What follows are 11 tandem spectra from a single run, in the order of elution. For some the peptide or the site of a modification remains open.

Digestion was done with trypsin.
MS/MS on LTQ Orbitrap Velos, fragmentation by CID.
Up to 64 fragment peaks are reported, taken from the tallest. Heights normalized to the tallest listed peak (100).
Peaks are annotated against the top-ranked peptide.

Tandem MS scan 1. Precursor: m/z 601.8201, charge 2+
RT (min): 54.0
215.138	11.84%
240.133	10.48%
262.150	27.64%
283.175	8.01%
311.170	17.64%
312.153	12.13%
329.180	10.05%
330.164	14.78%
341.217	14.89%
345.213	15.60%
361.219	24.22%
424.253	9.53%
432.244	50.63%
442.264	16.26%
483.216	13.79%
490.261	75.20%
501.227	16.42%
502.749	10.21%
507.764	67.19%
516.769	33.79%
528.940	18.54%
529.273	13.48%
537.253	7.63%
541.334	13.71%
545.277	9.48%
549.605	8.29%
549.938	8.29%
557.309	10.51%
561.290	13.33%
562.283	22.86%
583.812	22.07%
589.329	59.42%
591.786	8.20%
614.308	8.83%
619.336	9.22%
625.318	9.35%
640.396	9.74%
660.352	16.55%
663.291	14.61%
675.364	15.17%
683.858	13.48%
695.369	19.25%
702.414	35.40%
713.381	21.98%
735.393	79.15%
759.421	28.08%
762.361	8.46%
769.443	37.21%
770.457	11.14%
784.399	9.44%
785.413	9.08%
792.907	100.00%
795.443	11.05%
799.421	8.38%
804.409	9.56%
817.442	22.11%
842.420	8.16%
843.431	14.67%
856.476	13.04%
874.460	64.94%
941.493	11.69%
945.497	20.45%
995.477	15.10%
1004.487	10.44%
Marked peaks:
m/z 262.150: y2 +SR
m/z 361.219: y3 +V
m/z 490.261: y4 +Q(+0.98)
m/z 589.329: y5 +V
m/z 702.414: y6 +L
m/z 817.442: y7 +D
m/z 874.460: y8 +G
m/z 945.497: y9 +A
m/z 516.769: y10^2 +S
m/z 545.277: y11^2 +G
m/z 329.180: b4
m/z 501.227: b6 +GD
m/z 614.308: b7 +L
m/z 713.381: b8 +V
m/z 842.420: b9 +Q(+0.98)
m/z 941.493: b10 +V
m/z 507.764: y10-H2O^2
m/z 240.133: b3-H2O
m/z 311.170: b4-H2O
m/z 483.216: b6-H2O
m/z 695.369: b8-H2O
Candidate peptides: {"LGSAGDLVQ(+0.98)VSR": 0.99}
Neutral mass: 1201.626 Da; Residues whose order the peaks leave open: S11-R12

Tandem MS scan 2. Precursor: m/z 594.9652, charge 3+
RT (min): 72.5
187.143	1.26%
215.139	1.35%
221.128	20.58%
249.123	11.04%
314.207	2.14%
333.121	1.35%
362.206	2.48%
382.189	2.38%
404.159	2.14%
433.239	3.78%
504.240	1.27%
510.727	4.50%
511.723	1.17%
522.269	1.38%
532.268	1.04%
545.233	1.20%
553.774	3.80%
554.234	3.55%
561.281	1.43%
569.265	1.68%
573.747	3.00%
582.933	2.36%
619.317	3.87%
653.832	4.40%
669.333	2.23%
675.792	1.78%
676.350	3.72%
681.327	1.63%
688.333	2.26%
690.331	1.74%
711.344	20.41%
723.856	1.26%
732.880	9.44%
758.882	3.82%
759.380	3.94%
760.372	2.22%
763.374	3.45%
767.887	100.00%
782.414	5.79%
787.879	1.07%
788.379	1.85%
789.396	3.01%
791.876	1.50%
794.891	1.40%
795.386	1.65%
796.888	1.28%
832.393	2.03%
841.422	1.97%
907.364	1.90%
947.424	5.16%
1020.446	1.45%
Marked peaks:
m/z 532.268: y4
m/z 760.372: y12^2
m/z 569.265: b9^2
m/z 1020.446: b8-H2O
m/z 510.727: b8-H2O^2
m/z 795.386: b13-H2O^2
Candidate peptides: {"VYYRDPEDVIDEIR as its M+1 isotope": 0.45, "TVEDSRLMRYLDER": 0.15, "something unlisted": 0.40}
Another sequence also explains some of the peaks.
Neutral mass: 1781.874 Da (M+1 peak)

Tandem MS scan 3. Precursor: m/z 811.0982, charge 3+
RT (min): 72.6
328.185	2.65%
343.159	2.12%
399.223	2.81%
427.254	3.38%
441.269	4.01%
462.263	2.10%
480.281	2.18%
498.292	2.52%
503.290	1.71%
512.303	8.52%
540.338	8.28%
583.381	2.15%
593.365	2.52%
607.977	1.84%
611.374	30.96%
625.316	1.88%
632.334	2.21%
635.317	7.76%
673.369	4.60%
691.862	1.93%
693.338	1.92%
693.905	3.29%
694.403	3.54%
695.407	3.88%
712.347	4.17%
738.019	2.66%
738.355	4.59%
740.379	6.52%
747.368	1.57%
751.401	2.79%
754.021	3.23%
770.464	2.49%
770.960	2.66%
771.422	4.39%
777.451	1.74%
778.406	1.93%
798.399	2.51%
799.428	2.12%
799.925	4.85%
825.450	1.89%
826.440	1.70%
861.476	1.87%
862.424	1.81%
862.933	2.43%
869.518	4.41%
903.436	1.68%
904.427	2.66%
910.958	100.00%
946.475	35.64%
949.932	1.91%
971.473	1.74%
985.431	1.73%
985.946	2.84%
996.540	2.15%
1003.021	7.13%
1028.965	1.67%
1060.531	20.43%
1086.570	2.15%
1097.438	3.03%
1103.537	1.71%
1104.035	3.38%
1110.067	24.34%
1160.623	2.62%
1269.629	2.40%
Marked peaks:
m/z 798.399: y15^2
m/z 862.424: y17^2 +GA
m/z 910.958: y18^2 +P
m/z 946.475: y19^2 +A
m/z 1003.021: y20^2 +L
m/z 1060.531: y21^2 +D
m/z 1110.067: y22^2 +V
m/z 740.379: y22^3
m/z 427.254: b4
m/z 540.338: b5 +L
m/z 611.374: b6 +A
m/z 593.365: b6-H2O
m/z 583.381: a6
m/z 328.185: int LVD
m/z 399.223: int VDLA
m/z 441.269: int LVDL
m/z 862.933: y17^2+i
Candidate peptides: {"VLVDLAPGAESVTVVRPSQ(+0.98)GDLHA": 0.70, "something unlisted": 0.30}
Neutral mass: 2430.273 Da

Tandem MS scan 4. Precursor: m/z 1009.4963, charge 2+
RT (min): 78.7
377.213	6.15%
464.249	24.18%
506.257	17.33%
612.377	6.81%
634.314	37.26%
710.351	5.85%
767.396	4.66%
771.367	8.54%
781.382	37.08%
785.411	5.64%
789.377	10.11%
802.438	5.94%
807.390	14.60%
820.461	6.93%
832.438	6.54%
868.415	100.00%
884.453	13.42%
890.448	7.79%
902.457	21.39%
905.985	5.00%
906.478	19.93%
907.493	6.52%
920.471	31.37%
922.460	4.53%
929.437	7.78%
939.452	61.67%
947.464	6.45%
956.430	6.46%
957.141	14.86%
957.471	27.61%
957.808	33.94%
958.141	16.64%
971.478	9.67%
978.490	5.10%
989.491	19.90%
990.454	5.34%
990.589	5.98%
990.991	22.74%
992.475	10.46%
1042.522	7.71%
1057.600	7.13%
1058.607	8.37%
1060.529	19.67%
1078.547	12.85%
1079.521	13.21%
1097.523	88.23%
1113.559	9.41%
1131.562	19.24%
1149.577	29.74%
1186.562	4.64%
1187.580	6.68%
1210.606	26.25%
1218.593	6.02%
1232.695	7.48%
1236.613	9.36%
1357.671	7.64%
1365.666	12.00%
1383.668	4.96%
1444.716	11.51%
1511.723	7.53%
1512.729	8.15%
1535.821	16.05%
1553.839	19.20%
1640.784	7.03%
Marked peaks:
m/z 377.213: y3 +TTR
m/z 506.257: y4 +E
m/z 634.314: y5 +Q
m/z 781.382: y6 +F
m/z 868.415: y7 +S
m/z 939.452: y8 +A
m/z 1097.523: y10 +SA
m/z 1210.606: y11 +I
m/z 1357.671: y12 +F
m/z 1444.716: y13 +S
m/z 807.390: b8
m/z 920.471: b9 +I
m/z 1078.547: b11 +SA
m/z 1149.577: b12 +A
m/z 1236.613: b13 +S
m/z 1383.668: b14 +F
m/z 1511.723: b15 +Q
m/z 1640.784: b16 +E
m/z 992.475: y9-H2O
m/z 1079.521: y10-H2O
m/z 929.437: y17-NH3^2
m/z 789.377: b8-H2O
m/z 902.457: b9-H2O
m/z 989.491: b10-H2O
m/z 1060.529: b11-H2O
m/z 1131.562: b12-H2O
m/z 1218.593: b13-H2O
m/z 1365.666: b14-H2O
m/z 1512.729: b15+i
Candidate peptides: {"AALSTESFISAASFQETTR as its M+1 isotope": 0.99}
Neutral mass: 2016.978 Da (M+1 peak); Residues whose order the peaks leave open: A1-E6, S10-A11, T17-R19

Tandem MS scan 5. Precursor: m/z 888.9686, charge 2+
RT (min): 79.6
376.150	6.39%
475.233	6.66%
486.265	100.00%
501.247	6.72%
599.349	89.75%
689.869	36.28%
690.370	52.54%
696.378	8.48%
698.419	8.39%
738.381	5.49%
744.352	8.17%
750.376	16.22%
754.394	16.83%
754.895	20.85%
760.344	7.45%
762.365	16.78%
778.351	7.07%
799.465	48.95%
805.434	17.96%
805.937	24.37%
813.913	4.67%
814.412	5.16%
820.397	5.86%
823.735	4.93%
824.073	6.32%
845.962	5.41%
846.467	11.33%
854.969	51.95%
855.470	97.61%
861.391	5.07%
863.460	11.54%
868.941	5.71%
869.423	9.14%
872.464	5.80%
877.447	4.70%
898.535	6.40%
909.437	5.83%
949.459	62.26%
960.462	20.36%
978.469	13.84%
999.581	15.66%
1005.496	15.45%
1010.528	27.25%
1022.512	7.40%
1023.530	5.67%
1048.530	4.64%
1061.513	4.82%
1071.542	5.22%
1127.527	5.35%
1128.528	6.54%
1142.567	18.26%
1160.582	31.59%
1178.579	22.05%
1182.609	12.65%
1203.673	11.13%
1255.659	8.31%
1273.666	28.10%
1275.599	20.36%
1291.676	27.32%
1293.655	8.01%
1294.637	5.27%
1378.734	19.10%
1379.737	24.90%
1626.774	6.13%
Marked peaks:
m/z 486.265: y4
m/z 599.349: y5 +L
m/z 698.419: y6 +V
m/z 799.465: y7 +T
m/z 898.535: y8 +V
m/z 999.581: y9 +T
m/z 1203.673: y11 +GF
m/z 778.351: b7
m/z 978.469: b9 +TV
m/z 1178.579: b11 +TV
m/z 1291.676: b12 +L
m/z 760.344: b7-H2O
m/z 861.391: b8-H2O
m/z 960.462: b9-H2O
m/z 1061.513: b10-H2O
m/z 1160.582: b11-H2O
m/z 1273.666: b12-H2O
Candidate peptides: {"TLETQ(+0.98)GFTVTVLPVDR": 0.85, "something unlisted": 0.15}
Neutral mass: 1775.923 Da; Residues whose order the peaks leave open: T1-Q5, G6-F7, P13-R16

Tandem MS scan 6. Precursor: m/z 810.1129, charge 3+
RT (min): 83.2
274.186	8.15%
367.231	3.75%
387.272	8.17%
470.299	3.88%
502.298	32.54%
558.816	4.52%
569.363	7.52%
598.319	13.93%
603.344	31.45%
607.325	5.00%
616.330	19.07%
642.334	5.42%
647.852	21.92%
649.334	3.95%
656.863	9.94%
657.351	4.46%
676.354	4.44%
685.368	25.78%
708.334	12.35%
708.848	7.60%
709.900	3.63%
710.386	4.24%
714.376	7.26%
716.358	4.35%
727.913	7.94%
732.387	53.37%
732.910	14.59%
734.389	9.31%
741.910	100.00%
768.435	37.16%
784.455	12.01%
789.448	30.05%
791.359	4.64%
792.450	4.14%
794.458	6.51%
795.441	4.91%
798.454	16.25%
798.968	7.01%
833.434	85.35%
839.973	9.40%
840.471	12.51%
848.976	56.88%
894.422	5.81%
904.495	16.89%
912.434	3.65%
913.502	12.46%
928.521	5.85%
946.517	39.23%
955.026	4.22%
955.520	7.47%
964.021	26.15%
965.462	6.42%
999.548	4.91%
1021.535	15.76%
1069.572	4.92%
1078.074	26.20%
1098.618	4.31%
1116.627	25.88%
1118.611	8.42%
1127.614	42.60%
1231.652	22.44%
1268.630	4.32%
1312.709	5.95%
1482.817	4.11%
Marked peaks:
m/z 274.186: y2 +VR
m/z 387.272: y3 +I
m/z 502.298: y4 +D
m/z 603.344: y5 +T
m/z 732.387: y6 +E
m/z 833.434: y7 +T
m/z 946.517: y8 +I
m/z 1116.627: y10 +GI
m/z 558.816: y10^2
m/z 470.299: b5
m/z 569.363: b6 +V
m/z 607.325: b12^2
m/z 1312.709: b13 +V
m/z 656.863: b13^2
m/z 685.368: b14^2 +G
m/z 1482.817: b15 +I
m/z 741.910: b15^2
m/z 798.454: b16^2 +I
m/z 848.976: b17^2 +T
m/z 913.502: b18^2 +E
m/z 964.021: b19^2 +T
m/z 1021.535: b20^2 +D
m/z 1078.074: b21^2 +I
m/z 1127.614: b22^2 +V
m/z 714.376: y6-H2O
m/z 1098.618: y10-H2O
m/z 598.319: b12-H2O^2
m/z 647.852: b13-H2O^2
m/z 732.910: b15-H2O^2
m/z 789.448: b16-H2O^2
m/z 839.973: b17-H2O^2
m/z 840.471: b17-NH3^2
m/z 904.495: b18-H2O^2
m/z 955.026: b19-H2O^2
m/z 1069.572: b21-NH3^2
m/z 1118.611: b22-H2O^2
m/z 955.520: b19-H2O^2+i
Candidate peptides: {"VGSLLVNQ(+0.98)GDKTVGIITETDIVR": 0.50, "VGSLLVN(+0.98)QGDKTVGIITETDIVR": 0.45}
Localization is not certain.
Neutral mass: 2427.317 Da

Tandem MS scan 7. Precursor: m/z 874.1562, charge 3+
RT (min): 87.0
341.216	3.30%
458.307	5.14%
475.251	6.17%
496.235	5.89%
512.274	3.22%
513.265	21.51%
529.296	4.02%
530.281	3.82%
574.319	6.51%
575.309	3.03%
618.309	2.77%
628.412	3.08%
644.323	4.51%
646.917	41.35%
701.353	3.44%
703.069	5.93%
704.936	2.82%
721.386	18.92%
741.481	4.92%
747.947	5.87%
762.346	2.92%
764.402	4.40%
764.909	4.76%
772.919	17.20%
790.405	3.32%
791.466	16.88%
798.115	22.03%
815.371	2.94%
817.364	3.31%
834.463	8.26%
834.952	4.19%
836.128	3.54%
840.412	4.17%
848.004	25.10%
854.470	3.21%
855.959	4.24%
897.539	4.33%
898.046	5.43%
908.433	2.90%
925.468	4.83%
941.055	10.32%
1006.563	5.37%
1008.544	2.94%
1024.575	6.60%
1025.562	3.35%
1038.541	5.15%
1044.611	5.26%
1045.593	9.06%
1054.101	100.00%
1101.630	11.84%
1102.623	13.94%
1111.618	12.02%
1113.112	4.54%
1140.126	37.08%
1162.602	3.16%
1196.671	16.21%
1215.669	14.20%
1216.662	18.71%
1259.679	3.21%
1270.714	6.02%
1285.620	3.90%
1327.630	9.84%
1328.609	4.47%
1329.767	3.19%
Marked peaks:
m/z 741.481: y7
m/z 646.917: y12^2
m/z 747.947: y14^2 +SD
m/z 791.466: y15^2 +S
m/z 848.004: y16^2 +I
m/z 897.539: y17^2 +V
m/z 941.055: y18^2 +S
m/z 1054.101: y20^2 +PE
m/z 1111.618: y21^2 +D
m/z 1140.126: y22^2 +G
m/z 1196.671: y23^2 +L
m/z 798.115: y23^3
m/z 836.128: y24^3 +N
m/z 341.216: b3 +LNL
m/z 513.265: b5 +GD
m/z 925.468: b9
m/z 1038.541: b10 +I
m/z 1327.630: b13 +SSD
m/z 1045.593: y20-NH3^2
m/z 1102.623: y21-H2O^2
m/z 496.235: b5-NH3
m/z 908.433: b9-NH3
m/z 898.046: y17^2+i
Candidate peptides: {"LNLGDPESVISSDPINVKPVTAIIK as its M+1 isotope": 0.90}
Neutral mass: 2619.447 Da (M+1 peak); Residues whose order the peaks leave open: P6-E7, S12-D13, P14-K18, P19-K25

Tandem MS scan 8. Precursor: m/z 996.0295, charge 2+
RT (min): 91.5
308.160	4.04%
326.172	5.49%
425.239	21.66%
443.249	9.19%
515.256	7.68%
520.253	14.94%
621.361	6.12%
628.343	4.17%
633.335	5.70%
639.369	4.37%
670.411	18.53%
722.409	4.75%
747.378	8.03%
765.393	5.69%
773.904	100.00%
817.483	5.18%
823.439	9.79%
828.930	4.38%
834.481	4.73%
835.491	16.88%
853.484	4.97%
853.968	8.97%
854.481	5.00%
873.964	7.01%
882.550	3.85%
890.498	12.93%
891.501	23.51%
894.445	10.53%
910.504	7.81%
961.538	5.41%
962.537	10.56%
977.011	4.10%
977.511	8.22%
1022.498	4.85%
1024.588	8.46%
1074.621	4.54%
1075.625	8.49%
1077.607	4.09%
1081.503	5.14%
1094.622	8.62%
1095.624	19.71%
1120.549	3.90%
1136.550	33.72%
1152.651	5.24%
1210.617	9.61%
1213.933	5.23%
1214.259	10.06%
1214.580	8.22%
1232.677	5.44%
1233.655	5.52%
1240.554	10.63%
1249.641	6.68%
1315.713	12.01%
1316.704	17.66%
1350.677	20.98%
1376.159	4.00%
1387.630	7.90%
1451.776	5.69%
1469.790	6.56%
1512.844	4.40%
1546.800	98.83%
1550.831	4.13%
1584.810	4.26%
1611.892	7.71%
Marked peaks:
m/z 520.253: y4
m/z 633.335: y5 +I
m/z 747.378: y6 +N
m/z 894.445: y7 +F
m/z 1022.498: y8 +Q
m/z 1136.550: y9 +N
m/z 1249.641: y10 +I
m/z 1350.677: y11 +T
m/z 1546.800: y13 +PV
m/z 773.904: y13^2
m/z 823.439: y14^2 +V
m/z 873.964: y15^2 +T
m/z 443.249: b4
m/z 639.369: b6 +PV
m/z 1469.790: b13
m/z 1584.810: b14 +D
m/z 765.393: y13-NH3^2
m/z 326.172: b3-H2O
m/z 425.239: b4-H2O
m/z 621.361: b6-H2O
m/z 722.409: b7-H2O
m/z 835.491: b8-H2O
m/z 1451.776: b13-H2O
Candidate peptides: {"ELTVPVTINQFNIDVMR as its M+2 isotope": 0.99}
Neutral mass: 1990.044 Da (M+2 peak); Residues whose order the peaks leave open: E1-L2, P5-V6, V15-R17

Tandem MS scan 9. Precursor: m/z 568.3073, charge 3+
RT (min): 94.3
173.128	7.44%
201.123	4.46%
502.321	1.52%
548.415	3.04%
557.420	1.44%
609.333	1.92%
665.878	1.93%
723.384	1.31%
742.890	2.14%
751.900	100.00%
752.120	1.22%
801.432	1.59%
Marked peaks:
m/z 502.321: y4
m/z 609.333: y10^2
m/z 665.878: y11^2 +L
m/z 723.384: y12^2 +D
m/z 751.900: y13^2 +G
m/z 801.432: y14^2 +V
m/z 201.123: b2 +TV
m/z 742.890: y13-H2O^2
m/z 173.128: a2
Candidate peptides: {"TVGDLIQ(+0.98)KTEN(+0.98)ELLK": 0.85, "something unlisted": 0.15}
Neutral mass: 1701.900 Da; Residues whose order the peaks leave open: I6-N11, E12-K15

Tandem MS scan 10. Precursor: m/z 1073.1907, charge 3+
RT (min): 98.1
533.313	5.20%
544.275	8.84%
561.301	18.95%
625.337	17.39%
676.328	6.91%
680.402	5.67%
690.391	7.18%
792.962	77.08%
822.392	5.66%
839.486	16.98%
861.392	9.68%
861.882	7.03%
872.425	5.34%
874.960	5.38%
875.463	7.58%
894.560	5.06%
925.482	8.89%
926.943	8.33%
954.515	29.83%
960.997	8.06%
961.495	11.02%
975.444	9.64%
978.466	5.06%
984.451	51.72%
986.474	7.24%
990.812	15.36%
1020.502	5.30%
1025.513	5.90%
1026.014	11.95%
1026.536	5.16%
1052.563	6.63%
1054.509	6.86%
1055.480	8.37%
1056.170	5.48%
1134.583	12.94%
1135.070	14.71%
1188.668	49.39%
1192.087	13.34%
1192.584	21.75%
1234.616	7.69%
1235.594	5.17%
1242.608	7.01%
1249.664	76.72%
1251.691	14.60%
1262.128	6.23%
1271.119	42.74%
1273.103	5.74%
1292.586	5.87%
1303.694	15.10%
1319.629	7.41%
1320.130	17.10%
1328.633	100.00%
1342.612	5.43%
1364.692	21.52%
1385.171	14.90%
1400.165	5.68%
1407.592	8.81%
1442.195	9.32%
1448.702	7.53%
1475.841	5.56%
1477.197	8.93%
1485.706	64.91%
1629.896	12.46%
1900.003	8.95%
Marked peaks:
m/z 680.402: y6
m/z 1249.664: y11
m/z 625.337: y11^2
m/z 1364.692: y12 +D
m/z 874.960: y15^2 +RDL
m/z 925.482: y16^2 +T
m/z 960.997: y17^2 +A
m/z 1025.513: y18^2 +E
m/z 1134.583: y20^2 +FA
m/z 1192.087: y21^2 +D
m/z 1242.608: y22^2 +T
m/z 1271.119: y23^2 +G
m/z 1328.633: y24^2 +D
m/z 1385.171: y25^2 +I
m/z 1442.195: y26^2 +N
m/z 1485.706: y27^2 +S
m/z 990.812: y27^3
m/z 561.301: b5
m/z 676.328: b6 +D
m/z 926.943: b17^2
m/z 984.451: b18^2 +D
m/z 1342.612: b24^2
m/z 1448.702: b26^2 +IV
m/z 1262.128: y23-H2O^2
m/z 1319.629: y24-H2O^2
m/z 1320.130: y24-NH3^2
m/z 1477.197: y27-NH3^2
m/z 544.275: b5-NH3
m/z 861.392: b16-H2O^2
m/z 861.882: b16-NH3^2
m/z 975.444: b18-H2O^2
m/z 875.463: y15^2+i
m/z 961.495: y17^2+i
m/z 1026.014: y18^2+i
m/z 1192.584: y21^2+i
Candidate peptides: {"FVSNIDGTDFAEATRDLDPEETLFIVSSK as its M+1 isotope": 0.99}
Neutral mass: 3216.550 Da (M+1 peak); Residues whose order the peaks leave open: F1-V2, F10-A11, R15-L17, P19-L23, I25-V26, S27-K29

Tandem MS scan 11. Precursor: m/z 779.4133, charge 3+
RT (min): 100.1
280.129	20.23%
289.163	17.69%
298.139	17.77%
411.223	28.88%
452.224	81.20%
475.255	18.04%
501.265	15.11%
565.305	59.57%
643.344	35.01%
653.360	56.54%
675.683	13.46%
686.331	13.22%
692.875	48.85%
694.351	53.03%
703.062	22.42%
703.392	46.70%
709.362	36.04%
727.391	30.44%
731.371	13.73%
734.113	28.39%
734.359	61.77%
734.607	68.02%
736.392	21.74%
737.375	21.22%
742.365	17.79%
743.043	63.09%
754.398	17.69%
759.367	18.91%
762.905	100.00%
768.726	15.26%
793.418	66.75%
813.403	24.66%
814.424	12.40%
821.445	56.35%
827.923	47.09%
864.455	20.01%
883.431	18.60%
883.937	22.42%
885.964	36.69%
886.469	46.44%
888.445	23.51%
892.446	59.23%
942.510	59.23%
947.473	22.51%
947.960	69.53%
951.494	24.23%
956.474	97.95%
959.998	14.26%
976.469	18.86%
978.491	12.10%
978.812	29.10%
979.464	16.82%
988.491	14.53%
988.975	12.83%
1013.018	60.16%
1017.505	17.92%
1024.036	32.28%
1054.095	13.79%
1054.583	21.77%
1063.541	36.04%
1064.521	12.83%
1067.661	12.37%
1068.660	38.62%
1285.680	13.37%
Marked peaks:
m/z 289.163: y2 +NR
m/z 452.224: y3 +Y
m/z 565.305: y4 +L
m/z 694.351: y5 +E
m/z 793.418: y6 +V
m/z 864.455: y7 +A
m/z 951.494: y8 +S
m/z 742.365: b9
m/z 813.403: b10 +A
m/z 976.469: b11 +Y
m/z 1285.680: b14 +PLV
Candidate peptides: {"LGEGSGAAVAYPLVVSAVELYNR as its M+1 isotope": 0.99}
Neutral mass: 2335.218 Da (M+1 peak); Residues whose order the peaks leave open: L1-V9, P12-V14, N22-R23